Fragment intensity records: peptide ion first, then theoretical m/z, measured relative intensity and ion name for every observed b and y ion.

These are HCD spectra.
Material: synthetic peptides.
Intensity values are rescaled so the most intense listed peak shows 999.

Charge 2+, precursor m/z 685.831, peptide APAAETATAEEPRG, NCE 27
169.097	490	b2
240.134	669	b3
311.171	470	b4
329.193	599	y3
440.214	460	b5
458.236	210	y4
466.228	20	y9++
541.262	220	b6
587.278	250	y5
612.299	190	b7
648.315	20	b13++
650.312	999	y13++
658.315	410	y6
713.346	90	b8
759.363	739	y7
784.384	60	b9
830.400	639	y8
913.426	110	b10
931.448	959	y9
1042.469	160	b11
1060.491	659	y10
1131.528	500	y11
1202.565	500	y12
1299.618	30	y13

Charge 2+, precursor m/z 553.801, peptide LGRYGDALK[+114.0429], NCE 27
261.156	869	y1
327.214	40	b3
367.185	10	b7++
374.240	180	y2
445.277	70	y3
468.749	10	y7++
490.277	10	b4
547.299	20	b5
560.304	10	y4
662.326	230	b6
733.363	300	b7
780.389	20	y6
846.447	999	b8
936.490	10	y7
993.511	40	y8

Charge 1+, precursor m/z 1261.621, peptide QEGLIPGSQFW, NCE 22
428.214	10	b4
541.298	40	b5
721.330	999	y6
782.404	20	b8
834.414	60	y7
910.463	50	b9
1004.520	30	y9
1057.531	70	b10

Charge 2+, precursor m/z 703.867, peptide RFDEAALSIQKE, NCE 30
148.060	206	y1
276.155	940	y2
345.664	29	b6++
402.206	118	b7++
404.214	235	y3
419.204	176	b3
445.722	176	b8++
517.298	59	y4
548.246	88	b4
604.330	147	y5
619.283	118	b5
630.341	88	b11++
690.321	323	b6
717.414	59	y6
803.405	441	b7
890.437	705	b8
988.531	59	y9
1003.521	793	b9
1131.579	999	b10